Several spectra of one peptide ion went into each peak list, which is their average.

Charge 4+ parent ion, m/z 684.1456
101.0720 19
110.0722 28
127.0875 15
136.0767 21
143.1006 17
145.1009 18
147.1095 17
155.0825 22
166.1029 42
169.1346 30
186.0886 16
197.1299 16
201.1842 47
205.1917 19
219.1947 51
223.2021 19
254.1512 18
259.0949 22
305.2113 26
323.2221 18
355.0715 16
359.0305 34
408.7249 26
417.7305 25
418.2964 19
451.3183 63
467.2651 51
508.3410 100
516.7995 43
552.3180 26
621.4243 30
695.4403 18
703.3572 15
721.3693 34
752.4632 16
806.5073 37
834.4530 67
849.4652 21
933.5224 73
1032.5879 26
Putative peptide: [iTRAQ8plex]-EGETLVVAAATGPVGATVGQIGK[iTRAQ8plex]
ID confidence: highly likely, 90%
Chemical formula: C106[13C]14H205N31[15N]2O38
Theoretical neutral mass: 2732.5534 Da
Intensity explained: 42%
Organism: Escherichia coli
Stretches of unproven order: E1-T4, A8-V18, G19-Q20
Fragment assignments:
y1 451.32
y2 508.34
y3 621.42
y5 806.51
b4 721.37
b5 834.45
b6 933.52
b7 1032.59
b4-H2O 703.36
int GPV 254.15
immonium Q 101.07
whole tag 305.21

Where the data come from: Sample from Escherichia coli. Fragmentation was carried out by HCD.